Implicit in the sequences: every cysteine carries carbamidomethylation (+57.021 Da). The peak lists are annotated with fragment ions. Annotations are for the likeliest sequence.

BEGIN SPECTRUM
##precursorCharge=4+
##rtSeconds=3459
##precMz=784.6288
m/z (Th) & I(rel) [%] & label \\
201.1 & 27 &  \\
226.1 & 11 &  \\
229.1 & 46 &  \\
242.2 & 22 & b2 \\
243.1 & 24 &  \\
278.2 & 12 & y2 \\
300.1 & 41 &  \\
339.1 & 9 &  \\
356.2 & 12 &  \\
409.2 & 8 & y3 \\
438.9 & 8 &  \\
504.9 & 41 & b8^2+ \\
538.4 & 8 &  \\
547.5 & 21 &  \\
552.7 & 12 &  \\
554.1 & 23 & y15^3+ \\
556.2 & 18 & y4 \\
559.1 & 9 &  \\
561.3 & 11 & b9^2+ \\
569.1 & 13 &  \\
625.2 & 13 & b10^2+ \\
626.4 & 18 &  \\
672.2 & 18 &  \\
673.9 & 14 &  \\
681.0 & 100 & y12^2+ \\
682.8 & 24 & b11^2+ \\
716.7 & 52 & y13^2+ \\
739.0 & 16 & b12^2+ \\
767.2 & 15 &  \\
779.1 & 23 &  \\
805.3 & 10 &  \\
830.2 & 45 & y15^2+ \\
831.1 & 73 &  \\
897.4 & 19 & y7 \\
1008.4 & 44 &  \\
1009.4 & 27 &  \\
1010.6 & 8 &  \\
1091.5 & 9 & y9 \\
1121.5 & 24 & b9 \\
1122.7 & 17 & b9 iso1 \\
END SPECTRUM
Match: LQWHDVNDIQNLPMAPGDGHILDFMMK
Match confidence: 99%
Elemental formula: C139H211N37O40S3 | Theoretical neutral mass: 3134.4776 Da | Error: +2.7 ppm | Matched intensity: 48% | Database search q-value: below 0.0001 | From protein: Uncharacterized Nudix hydrolase YvcI (yvcI, O06972) | Location: 104-130 | Species: Bacillus subtilis | Measured neutral mass: 3134.486 Da

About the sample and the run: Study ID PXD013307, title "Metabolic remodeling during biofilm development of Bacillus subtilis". Origin (species): Bacillus subtilis subsp. subtilis NCIB 3610 = ATCC 6051 = DSM 10. Recorded for this sample: strain: NCIB 3610; material: pellicle biofilm cells; time: 28 h. Digestion: trypsin. The data were collected using HCD fragmentation. MS2 resolution: low (0.5 m/z tolerance).